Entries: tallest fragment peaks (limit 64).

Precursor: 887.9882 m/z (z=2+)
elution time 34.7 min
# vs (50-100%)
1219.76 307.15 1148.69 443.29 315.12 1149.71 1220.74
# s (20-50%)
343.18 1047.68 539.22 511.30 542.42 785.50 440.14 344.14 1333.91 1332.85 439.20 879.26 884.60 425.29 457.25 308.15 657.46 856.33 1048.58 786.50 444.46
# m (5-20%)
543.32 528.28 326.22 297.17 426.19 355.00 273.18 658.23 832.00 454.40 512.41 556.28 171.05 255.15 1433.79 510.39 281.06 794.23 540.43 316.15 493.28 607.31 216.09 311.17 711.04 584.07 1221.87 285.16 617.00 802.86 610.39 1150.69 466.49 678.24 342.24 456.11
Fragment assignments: y3+ +PAK (315.12), y5+ +VK (542.42), y6+ +D (657.46), y7+ +Q (785.50), y8+ +V (884.60), y9+ +Y (1047.68), y10+ +T (1148.69), y11+ +A (1219.76), y12+ +L (1332.85), y13+ +T (1433.79), b2+ +VA (171.05), b4+ +GN (342.24), b6+ +TL (556.28), y3-H2O+ (297.17), b5-H2O+ (425.29), b7-NH3+ (610.39), a6+ (528.28), b5+ or y4+ (443.29), prec-H2O++ (879.26), y9+ 13C (1048.58), y10+ 13C (1149.71), y11+ 13C (1220.74), y12+ 13C (1333.91)
Sequences that fit: {"VAGNTLATYVQDVKPAK": "high, 99%"}
PTMs: none
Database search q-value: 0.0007
Protein match: SLH domain-containing protein (Ccel_3398, B8I1Q1)
Species: Ruminiclostridium cellulolyticum
Termini: one end was not made by the enzyme
Residues the ladder does not order: V1-A2, G3-N4, V13-K14, P15-K17

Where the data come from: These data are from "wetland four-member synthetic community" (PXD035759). Sample conditions: organism: Ruminiclostridium cellulolyticum + Desulfovibrio vulgaris + Methanospirillum hungatei + Methanosaeta concilii; strain: H10 + Hildenborough + JF-1 + GP6; material: cells (quad-culture cell pellet); medium: modified VM medium with 10 g/L cellulose. Digestion of the proteins employed trypsin. Acquisition: HCD on LTQ Orbitrap Elite. Expect fragment mass errors of up to 0.5 m/z.